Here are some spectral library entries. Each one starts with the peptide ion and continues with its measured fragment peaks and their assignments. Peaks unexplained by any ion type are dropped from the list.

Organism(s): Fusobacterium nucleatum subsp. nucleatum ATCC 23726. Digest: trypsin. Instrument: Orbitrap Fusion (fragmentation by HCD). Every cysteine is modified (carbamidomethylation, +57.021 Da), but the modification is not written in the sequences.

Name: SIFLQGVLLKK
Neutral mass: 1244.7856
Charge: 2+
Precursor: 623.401
m/z, RA, Annotation
201.124, 999, b2
120.081, 975, F immonium
129.102, 880, y1-H2O
173.129, 756, a2
147.113, 577, y1
275.208, 492, y2
388.293, 329, y3
130.086, 291, y1-NH3
501.377, 180, y4
348.192, 165, b3
768.502, 140, y7-NH3
898.610, 128, y8
657.468, 125, y6
//
Confidence: 99%

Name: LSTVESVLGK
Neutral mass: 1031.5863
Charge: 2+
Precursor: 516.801
m/z, RA, Annotation
173.129, 999, a2
632.363, 805, y6
317.219, 706, y3
204.135, 558, y2
147.113, 541, y1
201.124, 479, b2
503.320, 441, y5
731.431, 385, y7
129.102, 379, y1-H2O
832.479, 334, y8
919.511, 279, y9
284.161, 276, b3-H2O
298.140, 259, VES-H2O internal
183.113, 230, b2-H2O
316.151, 225, VES internal
130.086, 222, y1-NH3
416.288, 182, y4
614.352, 168, y6-H2O
417.199, 126, STVE internal
229.119, 110, VE internal
186.124, 105, y2-H2O
102.055, 85, E immonium
//
Confidence: 99%

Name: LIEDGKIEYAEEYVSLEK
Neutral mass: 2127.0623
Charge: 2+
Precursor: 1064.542
m/z, RA, Annotation
199.181, 999, a2
476.272, 779, y4
227.176, 538, b2
186.124, 436, GK internal
258.145, 400, y2-H2O
1359.625, 354, y11
276.156, 325, y2
575.340, 292, y5
769.445, 282, b7
1230.584, 276, y10
1067.522, 238, y9
738.402, 235, y6
1472.710, 234, y12
389.241, 218, y3
656.362, 207, b6
493.193, 198, EYAE internal
751.434, 195, b7-H2O
301.151, 185, DGK internal
525.266, 184, y9-H2O++
201.124, 183, SL internal
243.134, 176, IE internal
898.486, 153, b8
867.446, 150, y7
1390.669, 135, b12
996.488, 125, y8
330.130, 125, AEE internal
471.246, 120, b4
430.194, 120, EDGK internal
259.093, 112, EE internal
356.218, 106, b3
638.351, 105, b6-H2O
1061.547, 104, b9
215.139, 104, IE-CO internal
173.128, 94, SL-CO internal
330.166, 91, SLE internal
358.161, 83, IED internal
302.099, 83, EDG internal
1261.626, 82, b11
422.157, 81, EEY internal
415.183, 79, IEDG internal
528.267, 79, b5
201.087, 75, AE internal
//
Confidence: 99%

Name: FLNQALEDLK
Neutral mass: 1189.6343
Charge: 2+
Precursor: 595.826
m/z, RA, Annotation
120.081, 999, F immonium
233.165, 757, a2
260.197, 320, y2
930.491, 283, y8
688.389, 275, y6
243.109, 222, NQ internal
617.352, 220, y5
314.146, 204, NQA internal
504.268, 188, y4
261.160, 182, b2
147.113, 167, y1
375.225, 143, y3
129.102, 143, y1-H2O
358.161, 109, LED internal
799.422, 102, y7-NH3
429.199, 92, ALED internal
486.257, 78, y4-H2O
913.465, 76, y8-NH3
427.231, 73, LNQA internal
816.447, 63, y7
130.086, 63, y1-NH3
242.187, 46, y2-H2O
1043.575, 43, y9
185.129, 43, AL internal
228.135, 39, LN internal
375.203, 38, b3
245.077, 37, ED internal
243.134, 36, LE internal
798.437, 36, y7-H2O
157.134, 29, AL-CO internal
356.194, 24, LNQ internal
//
Confidence: 99%